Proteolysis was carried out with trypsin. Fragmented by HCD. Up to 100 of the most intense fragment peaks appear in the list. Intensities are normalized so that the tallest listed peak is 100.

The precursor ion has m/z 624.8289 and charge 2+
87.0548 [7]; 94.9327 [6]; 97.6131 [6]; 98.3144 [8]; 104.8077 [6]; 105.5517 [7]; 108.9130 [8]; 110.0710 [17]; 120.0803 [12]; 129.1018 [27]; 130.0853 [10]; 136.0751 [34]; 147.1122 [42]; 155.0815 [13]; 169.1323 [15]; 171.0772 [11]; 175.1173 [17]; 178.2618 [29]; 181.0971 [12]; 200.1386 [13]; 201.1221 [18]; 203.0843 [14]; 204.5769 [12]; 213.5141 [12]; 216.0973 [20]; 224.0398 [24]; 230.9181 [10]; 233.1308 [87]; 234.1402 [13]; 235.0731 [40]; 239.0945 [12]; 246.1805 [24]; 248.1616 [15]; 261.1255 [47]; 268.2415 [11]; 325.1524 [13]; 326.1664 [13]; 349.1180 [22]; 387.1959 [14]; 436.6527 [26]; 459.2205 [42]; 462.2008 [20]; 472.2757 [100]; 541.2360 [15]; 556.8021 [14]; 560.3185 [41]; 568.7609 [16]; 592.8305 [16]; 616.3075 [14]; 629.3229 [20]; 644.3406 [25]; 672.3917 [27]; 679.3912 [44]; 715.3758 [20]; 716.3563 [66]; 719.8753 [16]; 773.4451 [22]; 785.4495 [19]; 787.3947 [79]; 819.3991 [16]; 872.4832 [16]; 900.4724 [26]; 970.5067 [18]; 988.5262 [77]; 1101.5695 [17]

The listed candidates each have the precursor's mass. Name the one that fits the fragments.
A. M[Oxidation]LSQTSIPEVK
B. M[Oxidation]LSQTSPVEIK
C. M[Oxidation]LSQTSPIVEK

Candidate A. A count of matched b and y ions gives 7 for A, 5 for B and 5 for C.

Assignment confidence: 99%
What each peak is:
- 147.1122: y(1)
- 246.1805: y(2)
- 472.2757: y(4)
- 672.3917: y(6)
- 773.4451: y(7)
- 988.5262: y(9)
- 261.1255: b(2)
- 129.1018: y(1)-H2O
- 130.0853: y(1)-NH3
- 233.1308: a(2)
- 592.8305: prec-CH4SO²⁺
- 616.3075: prec-NH3²⁺